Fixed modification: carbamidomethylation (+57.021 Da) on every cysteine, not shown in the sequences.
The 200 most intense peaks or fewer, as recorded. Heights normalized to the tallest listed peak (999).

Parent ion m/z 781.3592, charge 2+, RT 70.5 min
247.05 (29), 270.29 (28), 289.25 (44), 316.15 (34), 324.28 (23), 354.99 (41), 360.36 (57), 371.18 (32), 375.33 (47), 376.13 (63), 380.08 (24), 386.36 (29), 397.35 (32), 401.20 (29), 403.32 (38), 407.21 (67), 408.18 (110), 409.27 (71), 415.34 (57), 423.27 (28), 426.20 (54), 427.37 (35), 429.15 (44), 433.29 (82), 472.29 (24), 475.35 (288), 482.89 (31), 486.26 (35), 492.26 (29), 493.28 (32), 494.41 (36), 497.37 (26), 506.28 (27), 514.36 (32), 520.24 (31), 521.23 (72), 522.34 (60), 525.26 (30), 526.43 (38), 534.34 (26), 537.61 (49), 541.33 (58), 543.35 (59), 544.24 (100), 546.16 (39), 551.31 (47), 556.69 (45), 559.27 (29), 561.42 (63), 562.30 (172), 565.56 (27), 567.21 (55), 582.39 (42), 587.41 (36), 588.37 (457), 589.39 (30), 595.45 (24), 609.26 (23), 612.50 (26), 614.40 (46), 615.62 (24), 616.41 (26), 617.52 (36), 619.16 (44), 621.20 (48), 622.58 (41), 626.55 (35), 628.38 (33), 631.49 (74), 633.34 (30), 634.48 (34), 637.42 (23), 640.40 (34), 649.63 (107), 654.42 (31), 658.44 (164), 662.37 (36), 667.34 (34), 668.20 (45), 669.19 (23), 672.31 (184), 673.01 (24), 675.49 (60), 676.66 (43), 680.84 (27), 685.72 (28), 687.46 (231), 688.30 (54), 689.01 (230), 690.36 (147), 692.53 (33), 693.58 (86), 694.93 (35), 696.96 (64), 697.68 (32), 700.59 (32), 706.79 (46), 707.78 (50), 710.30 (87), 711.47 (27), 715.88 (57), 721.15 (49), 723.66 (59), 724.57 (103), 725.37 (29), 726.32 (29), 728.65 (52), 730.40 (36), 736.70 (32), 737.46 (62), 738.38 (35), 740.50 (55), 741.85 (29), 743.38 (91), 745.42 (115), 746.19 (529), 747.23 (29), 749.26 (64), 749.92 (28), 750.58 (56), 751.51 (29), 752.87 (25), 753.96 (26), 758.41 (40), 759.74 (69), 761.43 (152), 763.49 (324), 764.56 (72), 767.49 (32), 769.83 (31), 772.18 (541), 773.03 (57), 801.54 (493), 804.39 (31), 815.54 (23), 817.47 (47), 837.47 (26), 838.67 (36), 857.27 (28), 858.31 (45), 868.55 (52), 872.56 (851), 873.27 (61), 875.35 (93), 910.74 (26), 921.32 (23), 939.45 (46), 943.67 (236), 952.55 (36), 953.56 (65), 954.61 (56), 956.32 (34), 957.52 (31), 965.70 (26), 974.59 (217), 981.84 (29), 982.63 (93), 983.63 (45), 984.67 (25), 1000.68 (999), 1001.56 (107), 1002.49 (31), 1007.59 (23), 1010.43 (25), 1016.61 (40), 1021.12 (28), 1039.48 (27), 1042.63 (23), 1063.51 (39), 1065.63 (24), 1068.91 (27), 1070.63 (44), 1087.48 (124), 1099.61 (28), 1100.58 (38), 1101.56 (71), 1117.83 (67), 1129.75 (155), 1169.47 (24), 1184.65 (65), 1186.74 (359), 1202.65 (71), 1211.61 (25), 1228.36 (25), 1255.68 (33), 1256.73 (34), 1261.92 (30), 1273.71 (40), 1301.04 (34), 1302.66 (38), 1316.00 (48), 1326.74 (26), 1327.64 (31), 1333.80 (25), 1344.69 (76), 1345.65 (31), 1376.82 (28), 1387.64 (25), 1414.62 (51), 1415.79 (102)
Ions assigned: y3 at 289.25 | y4 at 360.36 | y5 at 475.35 | y6 at 588.37 | y7 at 687.46 | y8 at 801.54 | y9 at 872.56 | y10 at 943.67 | y11 at 1000.68 | y12 at 1129.75 | y13 at 1186.74 | y14²⁺ at 658.44 | b4 at 433.29 | b5 at 562.30 | b7 at 690.36 | b8 at 761.43 | b9 at 875.35 | b10 at 974.59 | b11 at 1087.48 | b12 at 1202.65 | b13 at 1273.71 | b14 at 1344.69 | b15 at 1415.79 | y11-H2O at 982.63 | y14-H2O²⁺ at 649.63 | b5-H2O at 544.24 | b7-H2O at 672.31 | b8-H2O at 743.38 | b12-H2O at 1184.65 | b13-H2O at 1255.68 | b14-NH3 at 1327.64 | a5 at 534.34 | a7 at 662.37 | precursor-H2O²⁺ at 772.18 | y6 isotope at 589.39 | y7 isotope at 688.30 | y11 isotope at 1001.56 | b14 isotope at 1345.65
Best match: MDEGEGAANVIDAAAK
ID confidence: secure
Calculated mass: 1560.7090 Da
Intensity explained: 49%
Cleavages seen: 14 of 15
Precursor neutral mass: 1560.704 Da
Order not shown by the fragments: M1-D2

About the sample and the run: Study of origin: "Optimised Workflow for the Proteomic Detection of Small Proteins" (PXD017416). The sample originates from Bacillus subtilis subsp. subtilis str. 168. Sample details: strain: 168 trp+; material: cells; extract: trypsin digest; method: LTQ Orbitrap Elite, CID. Proteins were subjected to digestion with trypsin. Acquired with CID fragmentation. Fragment masses are of low resolution, good to about 0.5 m/z.